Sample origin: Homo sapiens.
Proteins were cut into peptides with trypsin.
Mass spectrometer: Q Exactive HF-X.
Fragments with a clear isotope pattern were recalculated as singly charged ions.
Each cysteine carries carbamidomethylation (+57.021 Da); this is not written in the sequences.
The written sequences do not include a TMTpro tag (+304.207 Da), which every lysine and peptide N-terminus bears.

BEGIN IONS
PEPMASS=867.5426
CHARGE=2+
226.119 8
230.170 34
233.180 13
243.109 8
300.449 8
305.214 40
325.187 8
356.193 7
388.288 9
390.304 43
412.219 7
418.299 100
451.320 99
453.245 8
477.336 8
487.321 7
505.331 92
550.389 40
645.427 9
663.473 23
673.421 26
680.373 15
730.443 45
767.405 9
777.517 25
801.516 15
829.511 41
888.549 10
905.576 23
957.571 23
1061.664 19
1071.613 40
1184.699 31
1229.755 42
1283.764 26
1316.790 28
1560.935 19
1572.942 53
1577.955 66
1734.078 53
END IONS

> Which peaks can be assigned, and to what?
226.119: internal PAG
243.109: internal QN
305.214: cleaved tag
325.187: internal PAGV
356.193: internal QNL
390.304: a1
418.299: b1
451.320: y1
453.245: internal PAGVQ
477.336: a2
487.321: b2-H2O
505.331: b2
550.389: y2
645.427: a4
663.473: y3
673.421: b4
730.443: b5
777.517: y4
801.516: a6
829.511: b6
888.549: y5-NH3
905.576: y5
957.571: b7
1061.664: y7
1071.613: b8
1184.699: b9
1229.755: y9
1283.764: b10
1316.790: y10
1734.078: precursor

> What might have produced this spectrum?
#1 LSPAGVQNLVK (99%)

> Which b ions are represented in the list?
b1, b2, b4, b5, b6, b7, b8, b9 and b10.

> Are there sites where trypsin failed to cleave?
No missed cleavages.

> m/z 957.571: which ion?
Peak m/z 957.571 -> b7: the first 7 residues (LSPAGVQ), charge 1+.

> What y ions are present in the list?
y1, y2, y3, y4, y5, y7, y9 and y10.